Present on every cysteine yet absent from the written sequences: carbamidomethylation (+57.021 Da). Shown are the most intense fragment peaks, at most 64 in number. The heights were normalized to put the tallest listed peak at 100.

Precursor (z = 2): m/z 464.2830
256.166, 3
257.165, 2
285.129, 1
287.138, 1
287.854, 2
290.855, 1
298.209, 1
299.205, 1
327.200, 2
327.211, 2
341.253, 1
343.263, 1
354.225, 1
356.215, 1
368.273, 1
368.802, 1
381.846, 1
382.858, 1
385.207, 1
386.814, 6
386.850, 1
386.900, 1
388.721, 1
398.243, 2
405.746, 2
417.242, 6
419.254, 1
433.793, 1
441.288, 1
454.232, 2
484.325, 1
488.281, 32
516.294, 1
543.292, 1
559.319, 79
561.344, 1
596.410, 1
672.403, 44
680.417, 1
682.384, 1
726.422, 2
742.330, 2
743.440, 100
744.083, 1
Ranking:
* ALALAALER, 0.99
Modifications: none | Mass error: -3.7 ppm | Explained intensity: 84% | Backbone bonds with an ion: 5 of 8 | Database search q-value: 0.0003
What each peak is:
* 256.166 = b3
* 287.138 = y2-NH3
* 327.200 = internal ALAA
* 385.207 = internal AALE
* 417.242 = y3
* 488.281 = y4
* 559.319 = y5
* 672.403 = y6
* 743.440 = y7

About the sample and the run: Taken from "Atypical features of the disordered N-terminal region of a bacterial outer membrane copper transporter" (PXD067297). Source species: Caulobacter vibrioides NA1000. The sample: strain: NA1000; medium: PYE. The proteins had been digested by trypsin. MS/MS acquired on timsTOF Pro.